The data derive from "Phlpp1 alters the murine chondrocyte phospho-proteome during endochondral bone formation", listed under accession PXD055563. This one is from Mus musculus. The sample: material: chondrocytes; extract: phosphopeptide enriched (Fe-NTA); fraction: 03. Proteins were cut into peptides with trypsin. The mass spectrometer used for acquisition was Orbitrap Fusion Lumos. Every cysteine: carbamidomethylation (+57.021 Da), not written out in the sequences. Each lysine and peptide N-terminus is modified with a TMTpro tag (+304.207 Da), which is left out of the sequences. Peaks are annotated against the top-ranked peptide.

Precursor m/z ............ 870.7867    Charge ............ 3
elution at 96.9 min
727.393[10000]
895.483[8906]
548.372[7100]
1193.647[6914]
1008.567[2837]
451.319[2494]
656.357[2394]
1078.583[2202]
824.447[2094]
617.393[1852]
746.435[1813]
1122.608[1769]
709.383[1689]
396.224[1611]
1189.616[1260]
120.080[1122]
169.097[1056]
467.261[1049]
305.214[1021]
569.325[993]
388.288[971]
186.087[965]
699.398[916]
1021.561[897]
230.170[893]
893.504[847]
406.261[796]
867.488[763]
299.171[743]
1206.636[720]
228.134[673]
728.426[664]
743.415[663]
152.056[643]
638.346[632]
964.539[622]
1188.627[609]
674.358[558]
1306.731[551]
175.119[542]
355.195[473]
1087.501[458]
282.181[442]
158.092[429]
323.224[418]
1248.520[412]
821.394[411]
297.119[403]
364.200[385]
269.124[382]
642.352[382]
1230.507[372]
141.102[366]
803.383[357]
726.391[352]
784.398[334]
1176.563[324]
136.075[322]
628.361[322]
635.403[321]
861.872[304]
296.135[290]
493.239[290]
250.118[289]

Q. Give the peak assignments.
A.
| m/z | ion |
|---|---|
| 120.080 | F immonium |
| 136.075 | Y immonium |
| 141.102 | AP-CO internal |
| 158.092 | NA-CO internal |
| 169.097 | AP internal |
| 186.087 | NA internal |
| 228.134 | IN internal |
| 282.181 | PAI internal |
| 299.171 | AIN internal |
| 305.214 | whole tag |
| 396.224 | PAIN internal |
| 406.261 | b1 |
| 451.319 | y1 |
| 467.261 | PAINA internal |
| 548.372 | y2 |
| 569.325 | b2 |
| 617.393 | y3-H3PO4 |
| 628.361 | a3 |
| 638.346 | b3-H2O |
| 656.357 | b3 |
| 699.398 | a4 |
| 709.383 | b4-H2O |
| 727.393 | b4 |
| 746.435 | y4-H3PO4 |
| 824.447 | b5 |
| 867.488 | a6 |
| 893.504 | y5-H3PO4 |
| 895.483 | b6 |
| 964.539 | y6-H3PO4 |
| 1008.567 | b7 |
| 1021.561 | y7-H3PO4 |
| 1078.583 | y8-H3PO4 |
| 1122.608 | b8 |
| 1176.563 | y8 |
| 1193.647 | b9 |
| 1206.636 | y9-H3PO4 |
| 1306.731 | b10 |

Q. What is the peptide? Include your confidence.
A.
1. TYSAPAINAIQGGAFES[Phospho]PK (confidence 99%)

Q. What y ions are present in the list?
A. y1, y2 and y8.

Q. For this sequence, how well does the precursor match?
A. The expected m/z is 870.7869, making the error -0.2 ppm.

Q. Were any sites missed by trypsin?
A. There are none.